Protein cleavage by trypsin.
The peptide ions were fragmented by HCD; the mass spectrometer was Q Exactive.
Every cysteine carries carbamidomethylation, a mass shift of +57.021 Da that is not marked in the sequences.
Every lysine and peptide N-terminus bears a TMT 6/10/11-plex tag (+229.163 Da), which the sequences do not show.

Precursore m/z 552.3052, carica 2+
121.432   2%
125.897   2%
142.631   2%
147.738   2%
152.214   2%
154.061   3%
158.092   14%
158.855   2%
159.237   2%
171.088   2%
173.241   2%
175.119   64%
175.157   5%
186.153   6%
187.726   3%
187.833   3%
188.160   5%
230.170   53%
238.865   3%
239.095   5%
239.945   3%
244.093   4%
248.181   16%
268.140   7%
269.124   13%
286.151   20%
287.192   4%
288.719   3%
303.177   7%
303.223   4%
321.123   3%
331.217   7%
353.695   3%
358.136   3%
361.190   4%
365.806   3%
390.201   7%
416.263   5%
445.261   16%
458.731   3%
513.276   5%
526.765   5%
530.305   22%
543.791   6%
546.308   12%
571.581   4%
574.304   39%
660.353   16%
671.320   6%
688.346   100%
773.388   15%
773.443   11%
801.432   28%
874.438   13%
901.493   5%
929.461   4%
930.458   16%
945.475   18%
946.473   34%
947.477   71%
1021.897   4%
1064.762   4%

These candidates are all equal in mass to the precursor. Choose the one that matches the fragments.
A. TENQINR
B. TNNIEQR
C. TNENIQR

It is C, TNENIQR.

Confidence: confident
Assignments: 158.09 is y(1)-NH3, 175.12 is y(1), 230.17 is cleaved tag, 244.09 is NE internal, 286.15 is y(2)-NH3, 303.18 is y(2), 303.22 is a(1), 331.22 is b(1), 358.14 is NEN internal, 416.26 is y(3), 445.26 is b(2), 513.28 is y(4)-NH3, 530.31 is y(4), 543.79 is precursor-NH3++, 546.31 is a(3), 574.30 is b(3), 660.35 is a(4), 671.32 is b(4)-NH3, 688.35 is b(4), 773.39 is y(6), 801.43 is b(5)